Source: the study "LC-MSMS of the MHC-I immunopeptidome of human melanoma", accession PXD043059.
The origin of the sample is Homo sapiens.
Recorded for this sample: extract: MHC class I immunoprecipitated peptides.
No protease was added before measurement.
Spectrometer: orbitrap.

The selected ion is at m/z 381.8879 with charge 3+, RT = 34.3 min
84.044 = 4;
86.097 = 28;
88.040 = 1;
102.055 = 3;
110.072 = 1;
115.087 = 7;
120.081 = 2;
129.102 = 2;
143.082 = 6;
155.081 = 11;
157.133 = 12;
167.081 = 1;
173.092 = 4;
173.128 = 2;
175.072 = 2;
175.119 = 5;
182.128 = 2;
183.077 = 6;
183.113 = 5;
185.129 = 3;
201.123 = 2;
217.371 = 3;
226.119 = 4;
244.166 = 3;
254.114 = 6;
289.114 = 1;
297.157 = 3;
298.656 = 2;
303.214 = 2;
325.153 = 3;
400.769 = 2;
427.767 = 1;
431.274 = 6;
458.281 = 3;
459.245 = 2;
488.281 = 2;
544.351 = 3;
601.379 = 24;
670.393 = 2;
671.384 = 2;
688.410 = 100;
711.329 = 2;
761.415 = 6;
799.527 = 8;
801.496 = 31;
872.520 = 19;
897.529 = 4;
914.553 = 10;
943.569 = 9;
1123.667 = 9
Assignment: EAAAISGLQKR
Assignment confidence: 99%
Mods: none | Molecular formula: C48H86N16O16 | Share of listed intensity explained: 73% | Backbone bonds with an ion: 8 of 10 | From protein: HEAT repeat-containing protein 5B (HEATR5B, Q9P2D3) | Species: Homo sapiens | Measured neutral mass: 1142.642 Da
Ions assigned: y1 175.119; y2 303.214; y3 431.274; y4 544.351; y5 601.379; y6 688.410; y7 801.496; y9 943.569; y6-H2O 670.393; y6-NH3 671.384; y8-H2O^2 427.767; b2-H2O 183.077; b3-H2O 254.114; b4-H2O 325.153; a1 102.055; a2 173.092; internal AA-CO 115.087; internal AA 143.082; internal AI-CO 157.133; internal IS-CO 173.128; internal IS-H2O 183.113; internal AI 185.129; internal IS 201.123; imm. E-H2O 84.044; imm. L/I 86.097